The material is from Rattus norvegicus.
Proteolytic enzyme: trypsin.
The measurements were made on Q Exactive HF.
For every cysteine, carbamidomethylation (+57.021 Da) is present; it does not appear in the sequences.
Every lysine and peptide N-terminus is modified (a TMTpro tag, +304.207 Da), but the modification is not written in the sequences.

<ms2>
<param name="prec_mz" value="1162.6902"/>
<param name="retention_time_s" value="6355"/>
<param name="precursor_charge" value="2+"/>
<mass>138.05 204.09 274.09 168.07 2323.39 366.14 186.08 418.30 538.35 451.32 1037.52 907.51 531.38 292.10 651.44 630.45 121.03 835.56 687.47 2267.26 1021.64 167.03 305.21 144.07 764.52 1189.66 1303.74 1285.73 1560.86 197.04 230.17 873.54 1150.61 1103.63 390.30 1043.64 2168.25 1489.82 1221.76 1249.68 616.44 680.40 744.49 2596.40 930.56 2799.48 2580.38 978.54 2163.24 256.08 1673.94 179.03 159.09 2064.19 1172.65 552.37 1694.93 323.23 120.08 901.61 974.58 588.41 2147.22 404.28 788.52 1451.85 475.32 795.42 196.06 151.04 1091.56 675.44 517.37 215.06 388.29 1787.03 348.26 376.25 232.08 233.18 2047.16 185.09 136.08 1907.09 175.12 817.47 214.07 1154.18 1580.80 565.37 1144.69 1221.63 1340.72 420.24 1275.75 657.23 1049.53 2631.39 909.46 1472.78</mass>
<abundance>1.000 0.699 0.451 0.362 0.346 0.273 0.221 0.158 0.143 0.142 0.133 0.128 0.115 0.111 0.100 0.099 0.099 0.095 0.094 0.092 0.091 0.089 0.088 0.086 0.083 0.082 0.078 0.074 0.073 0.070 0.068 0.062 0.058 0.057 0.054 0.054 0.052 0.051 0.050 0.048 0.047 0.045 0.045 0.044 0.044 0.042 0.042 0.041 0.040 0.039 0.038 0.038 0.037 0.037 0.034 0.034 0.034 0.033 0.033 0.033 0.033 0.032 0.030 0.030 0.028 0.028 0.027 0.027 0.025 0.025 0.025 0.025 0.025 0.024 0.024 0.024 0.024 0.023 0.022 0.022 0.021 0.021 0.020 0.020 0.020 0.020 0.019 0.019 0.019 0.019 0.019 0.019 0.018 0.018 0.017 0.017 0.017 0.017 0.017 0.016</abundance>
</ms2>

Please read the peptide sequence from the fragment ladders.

A precursor at m/z 1162.6902 with charge 2+ means a neutral mass of 2323.366 Da.

y series read C-terminus first; origin at water plus a proton (19.018):
y1 451.32: +432.30 = K(+304.21)
y2 538.35: +87.03 = S
y3 651.44: +113.09 = L/I
y4 764.52: +113.08 = L/I
y5 835.56: +71.04 = A
y6 1021.64: +186.08 = W
y8 1221.76: +200.12 = a gap, perhaps L/I + S, or T + V
y10 1451.85: +230.09 = a gap, perhaps E + T, or M + V
y12 1694.93: +243.08 = a gap, perhaps D + Q, or E + N
y14 1907.09: +212.16 = a gap, perhaps L/I + V
The whole peptide (MH+) lies 417.28 above the last y ion, matching L/I with the terminal +304.21

From the N-terminus, the b series, with one proton (1.007) as its origin:
b1 418.30: +417.29 = L/I with the terminal +304.21
b2 531.38: +113.08 = L/I
b3 630.45: +99.07 = V
b4 744.49: +114.04 = N
b5 873.54: +129.05 = E
b6 974.58: +101.04 = T
b7 1103.63: +129.05 = E
b9 1303.74: +200.11 = a gap, perhaps L/I + S, or T + V
b10 1489.82: +186.08 = W
b11 1560.86: +71.04 = A
b12 1673.94: +113.08 = L/I
b13 1787.03: +113.09 = L/I
Delta mass, final b ion to full peptide (MH+ minus water): 519.33 = a gap, perhaps K(+304.21) + S

These steps get as far as LLVNETE[200.11 Da]WALLSK, leaving the gaps open. L stands for leucine or isoleucine, which have the same mass.

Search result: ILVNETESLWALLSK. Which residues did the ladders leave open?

Gap 200.11 -> SL (200.116)
Its calculated mass is 2323.365 Da, and the precursor gives 2323.366.

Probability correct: 0.99
Annotation: y1 451.32, y2 538.35, y3 651.44, y4 764.52, y5 835.56, y6 1021.64, y8 1221.76, y10 1451.85, y12 1694.93, y14 1907.09, b1 418.30, b2 531.38, b3 630.45, b4 744.49, b5 873.54, b6 974.58, b7 1103.63, b9 1303.74, b10 1489.82, b11 1560.86, b12 1673.94, b13 1787.03, b8-H2O 1172.65, b9-H2O 1285.73, a1 390.30, a9 1275.75, precursor-NH3 2+ 1154.18, imm(W) 159.09, intact tag 305.21